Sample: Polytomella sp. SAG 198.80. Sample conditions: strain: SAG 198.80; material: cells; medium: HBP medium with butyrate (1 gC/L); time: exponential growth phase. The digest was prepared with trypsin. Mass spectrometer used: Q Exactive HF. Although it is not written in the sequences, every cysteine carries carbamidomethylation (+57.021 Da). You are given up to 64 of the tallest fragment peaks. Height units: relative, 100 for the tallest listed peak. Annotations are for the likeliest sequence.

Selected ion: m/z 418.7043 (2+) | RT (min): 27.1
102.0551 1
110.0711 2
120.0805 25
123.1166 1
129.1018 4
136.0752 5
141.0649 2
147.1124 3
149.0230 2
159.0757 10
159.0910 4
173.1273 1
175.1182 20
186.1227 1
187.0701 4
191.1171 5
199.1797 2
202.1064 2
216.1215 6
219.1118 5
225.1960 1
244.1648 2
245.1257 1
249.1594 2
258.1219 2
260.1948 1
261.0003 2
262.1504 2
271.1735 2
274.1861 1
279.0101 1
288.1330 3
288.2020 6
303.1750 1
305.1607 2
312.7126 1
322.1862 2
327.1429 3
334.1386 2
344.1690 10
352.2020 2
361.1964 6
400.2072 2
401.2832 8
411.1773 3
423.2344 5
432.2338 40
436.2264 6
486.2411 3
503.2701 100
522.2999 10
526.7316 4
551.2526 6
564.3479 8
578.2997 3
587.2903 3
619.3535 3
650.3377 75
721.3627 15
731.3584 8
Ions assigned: 175.1182 y1 +R, 361.1964 y2 +W, 432.2338 y3 +A, 503.2701 y4 +A, 650.3377 y5 +F, 187.0701 b2 +DA, 334.1386 b3 +F, 344.1690 y2-NH3, 486.2411 y4-NH3, 159.0757 a2, 191.1171 AF-CO internal, 219.1118 AF internal, 258.1219 AW internal, 120.0805 F immonium, 159.0910 W immonium
Assignment: DAFAAWR 99%
Modifications: none
Precursor mass error: -4.3 ppm
Intensity explained: 67%
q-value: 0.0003
From protein: Acetolactate synthase (PPAR00522_LOCUS22260, A0A7S0YXN6)
Residues: 424-430
Neutral mass: 835.394 Da
Stretches of unproven order: D1-A2